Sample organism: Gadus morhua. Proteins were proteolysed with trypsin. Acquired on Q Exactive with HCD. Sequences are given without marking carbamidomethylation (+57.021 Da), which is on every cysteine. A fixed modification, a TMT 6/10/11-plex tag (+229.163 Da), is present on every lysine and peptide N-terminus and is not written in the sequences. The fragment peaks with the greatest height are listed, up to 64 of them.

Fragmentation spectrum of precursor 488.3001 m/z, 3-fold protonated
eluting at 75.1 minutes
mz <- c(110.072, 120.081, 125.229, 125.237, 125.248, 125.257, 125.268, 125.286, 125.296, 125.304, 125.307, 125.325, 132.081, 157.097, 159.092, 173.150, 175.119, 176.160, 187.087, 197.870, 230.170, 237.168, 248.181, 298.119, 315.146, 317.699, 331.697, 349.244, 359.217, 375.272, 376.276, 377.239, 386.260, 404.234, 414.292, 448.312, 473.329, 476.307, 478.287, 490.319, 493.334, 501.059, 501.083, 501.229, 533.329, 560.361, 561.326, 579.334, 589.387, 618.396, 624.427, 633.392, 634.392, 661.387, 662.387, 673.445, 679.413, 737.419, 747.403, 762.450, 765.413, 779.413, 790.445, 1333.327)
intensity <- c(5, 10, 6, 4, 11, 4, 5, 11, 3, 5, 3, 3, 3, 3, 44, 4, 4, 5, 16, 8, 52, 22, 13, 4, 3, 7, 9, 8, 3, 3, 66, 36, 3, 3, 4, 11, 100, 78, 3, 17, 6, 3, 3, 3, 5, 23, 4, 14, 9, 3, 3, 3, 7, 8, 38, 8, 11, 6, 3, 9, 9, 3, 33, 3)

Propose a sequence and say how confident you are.
FVWQLSPK - very high

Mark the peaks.
120.081: immonium F; 159.092: immonium W; 230.170: cleaved tag; 237.168: y2 2+; 315.146: int. WQ; 349.244: a1; 376.276: y1; 377.239: b1; 448.312: a2; 473.329: y2; 476.307: b2; 560.361: y3; 634.392: a3; 662.387: b3; 673.445: y4; 762.450: a4; 790.445: b4

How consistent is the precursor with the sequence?
Error +2.4 ppm vs. calculated m/z 488.2989.

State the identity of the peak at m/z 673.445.
Ion y4 is the peak at m/z 673.445: the last 4 residues (LSPK), charge 1+.

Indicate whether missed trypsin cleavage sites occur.
There are none.